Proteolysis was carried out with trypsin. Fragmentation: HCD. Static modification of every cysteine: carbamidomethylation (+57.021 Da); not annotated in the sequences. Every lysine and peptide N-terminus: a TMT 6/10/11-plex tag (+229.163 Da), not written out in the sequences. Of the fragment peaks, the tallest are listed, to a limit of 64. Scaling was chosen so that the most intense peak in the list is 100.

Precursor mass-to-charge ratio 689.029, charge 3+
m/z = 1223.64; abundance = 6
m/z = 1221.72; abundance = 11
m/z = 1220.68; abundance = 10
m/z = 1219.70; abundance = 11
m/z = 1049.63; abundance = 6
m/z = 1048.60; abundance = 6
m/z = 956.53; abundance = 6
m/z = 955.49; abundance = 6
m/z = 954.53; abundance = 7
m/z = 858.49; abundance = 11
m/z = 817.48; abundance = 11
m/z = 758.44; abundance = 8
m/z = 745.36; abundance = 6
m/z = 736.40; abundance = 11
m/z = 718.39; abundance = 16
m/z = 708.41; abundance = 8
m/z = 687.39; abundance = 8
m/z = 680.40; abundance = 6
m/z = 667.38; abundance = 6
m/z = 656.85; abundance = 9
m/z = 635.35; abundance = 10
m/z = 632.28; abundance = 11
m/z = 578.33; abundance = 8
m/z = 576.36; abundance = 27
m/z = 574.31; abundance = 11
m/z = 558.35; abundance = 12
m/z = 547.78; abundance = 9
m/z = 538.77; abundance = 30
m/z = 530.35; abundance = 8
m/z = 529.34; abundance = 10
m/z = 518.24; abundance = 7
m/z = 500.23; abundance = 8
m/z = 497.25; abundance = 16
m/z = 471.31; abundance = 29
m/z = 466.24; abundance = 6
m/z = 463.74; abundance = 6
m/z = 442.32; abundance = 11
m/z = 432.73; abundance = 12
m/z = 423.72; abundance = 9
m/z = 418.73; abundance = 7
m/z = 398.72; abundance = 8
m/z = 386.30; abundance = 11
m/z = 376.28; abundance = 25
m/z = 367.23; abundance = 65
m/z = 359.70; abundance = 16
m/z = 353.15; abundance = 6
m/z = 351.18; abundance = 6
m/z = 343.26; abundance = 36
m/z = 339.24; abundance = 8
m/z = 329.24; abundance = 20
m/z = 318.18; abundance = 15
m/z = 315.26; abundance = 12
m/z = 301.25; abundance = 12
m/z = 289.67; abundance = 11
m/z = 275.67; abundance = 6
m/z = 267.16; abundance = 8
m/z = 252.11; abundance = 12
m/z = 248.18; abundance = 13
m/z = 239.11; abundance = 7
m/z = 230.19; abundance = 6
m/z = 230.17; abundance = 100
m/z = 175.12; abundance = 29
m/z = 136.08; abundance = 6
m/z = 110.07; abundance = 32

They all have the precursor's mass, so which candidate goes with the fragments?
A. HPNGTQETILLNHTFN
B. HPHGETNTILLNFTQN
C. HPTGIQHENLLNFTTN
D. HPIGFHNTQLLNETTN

A - HPNGTQETILLNHTFN. How many b and y ions does each candidate match? 12 for A, 1 for B, 1 for C and 1 for D.

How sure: almost certain, 99%
Annotation: immonium H = 110.07, whole tag = 230.17, b3²⁺ = 289.67, b4²⁺ = 318.18, a1 = 339.24, b5-H2O²⁺ = 359.70, b1 = 367.23, b6-H2O²⁺ = 423.72, b6²⁺ = 432.73, internal LNHT = 466.24, b7²⁺ = 497.25, y4-H2O = 500.23, y4 = 518.24, b8-H2O²⁺ = 538.77, b8²⁺ = 547.78, b3 = 578.33, y5 = 632.28, b4 = 635.35, b5-H2O = 718.39, b5 = 736.40, y6 = 745.36